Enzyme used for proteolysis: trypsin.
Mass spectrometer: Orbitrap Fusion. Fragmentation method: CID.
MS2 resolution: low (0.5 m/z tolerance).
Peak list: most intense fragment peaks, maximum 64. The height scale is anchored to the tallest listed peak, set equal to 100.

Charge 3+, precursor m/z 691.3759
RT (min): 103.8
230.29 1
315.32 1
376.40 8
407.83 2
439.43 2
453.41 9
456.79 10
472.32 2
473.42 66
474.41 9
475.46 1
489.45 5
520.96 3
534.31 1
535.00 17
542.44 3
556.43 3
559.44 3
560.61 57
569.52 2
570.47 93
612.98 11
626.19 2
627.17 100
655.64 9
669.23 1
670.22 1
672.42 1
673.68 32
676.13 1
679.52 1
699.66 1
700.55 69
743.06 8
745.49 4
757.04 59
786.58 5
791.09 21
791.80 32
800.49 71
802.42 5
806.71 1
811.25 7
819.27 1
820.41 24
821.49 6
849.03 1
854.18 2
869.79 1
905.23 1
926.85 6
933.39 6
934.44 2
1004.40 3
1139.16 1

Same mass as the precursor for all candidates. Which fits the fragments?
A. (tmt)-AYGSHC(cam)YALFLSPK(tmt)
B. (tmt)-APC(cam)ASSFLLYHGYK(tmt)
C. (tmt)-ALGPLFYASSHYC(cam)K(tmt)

Selected: A, (tmt)-AYGSHC(cam)YALFLSPK(tmt).

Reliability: 99%
Matched peaks: y(1)+ (376.40) | b(6)++ (453.41) | y(2)+ (473.42) | y(2)+ isotope (474.41) | b(7)++ (535.00) | y(3)-H2O+ (542.44) | y(3)+ (560.61) | b(8)++ (570.47) | b(9)++ (627.17) | y(9)-H2O++ or y(4)-H2O+ (655.64) | y(4)+ (673.68) | b(10)++ (700.55) | b(5)+ (745.49) | b(11)++ (757.04) | b(12)-H2O++ (791.80) | b(12)++ (800.49) | y(5)+ (820.41) | y(5)+ isotope (821.49)